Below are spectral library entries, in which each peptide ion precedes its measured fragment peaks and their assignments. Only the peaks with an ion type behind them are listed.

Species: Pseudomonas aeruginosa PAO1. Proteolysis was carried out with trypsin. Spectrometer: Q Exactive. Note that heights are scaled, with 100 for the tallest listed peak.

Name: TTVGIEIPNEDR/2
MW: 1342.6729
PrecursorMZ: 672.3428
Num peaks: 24
157.096 7 internal VG
171.112 4 internal GI
173.128 19 internal TV-CO
175.107 15 a(2)+
175.120 30 y(1)+
185.092 44 b(2)-H2O+
201.123 8 internal TV
203.102 31 b(2)+
243.134 6 internal IE
284.159 28 b(3)-H2O+
290.147 20 y(2)+
300.155 8 internal GIE
341.182 5 b(4)-H2O+
359.193 18 b(4)+
399.225 5 internal VGIE
456.170 6 internal PNED
613.256 7 y(5)-NH3+
630.282 100 y(5)+
743.367 40 y(6)+
854.396 8 y(7)-H2O+
872.408 78 y(7)+
985.490 19 y(8)+
1042.518 63 y(9)+
1141.586 24 y(10)+
Estimated confidence: very strong

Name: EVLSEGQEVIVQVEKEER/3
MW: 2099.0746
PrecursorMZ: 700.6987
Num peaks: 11
175.118 17 y(1)+
201.123 100 a(2)+
213.159 13 internal VL
229.117 60 b(2)+
304.158 17 y(2)+
836.425 19 y(14)++
879.943 25 y(15)++
917.465 54 y(7)+
1016.531 68 y(8)+
1129.605 80 y(9)+
1228.689 20 y(10)+
Estimated confidence: very strong

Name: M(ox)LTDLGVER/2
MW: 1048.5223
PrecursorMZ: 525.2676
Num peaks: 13
157.096 4 internal GV
158.092 4 y(1)-NH3+
175.119 36 y(1)+
197.129 29 b(2)-CH4SO+
233.131 92 a(2)+
261.125 24 b(2)+
304.161 7 y(2)+
460.250 53 y(4)+
573.334 78 y(5)+
688.361 46 y(6)+
771.394 9 y(7)-H2O+
789.406 100 y(7)+
902.487 10 y(8)+
Estimated confidence: very strong

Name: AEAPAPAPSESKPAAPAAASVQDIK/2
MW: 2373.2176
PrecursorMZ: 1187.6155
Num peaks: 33
169.097 38 internal AP
173.093 6 a(2)+
201.087 14 b(2)+
240.134 38 internal APA
260.196 27 y(2)+
266.147 9 internal PAP
272.123 33 b(3)+
298.140 10 internal EAP
311.171 10 internal AAPA
314.134 10 internal PSE
337.187 50 internal APAP
369.178 11 b(4)+
375.223 12 y(3)+
408.225 9 internal PAAPA
440.213 27 b(5)+
479.261 10 internal PAAPAA
503.280 12 y(4)+
529.261 46 internal PSESK
537.263 9 b(6)+
602.354 10 y(5)+
608.306 34 b(7)+
689.384 15 y(6)+
883.960 16 y(18)++
936.474 37 b(21)++
968.011 45 y(20)++
999.547 73 y(10)+
1052.055 41 y(22)++
1087.584 14 y(23)++
1238.674 100 y(13)+
1453.794 12 y(15)+
1614.815 12 b(18)+
1766.933 74 y(18)+
1935.037 13 y(20)+
Estimated confidence: very strong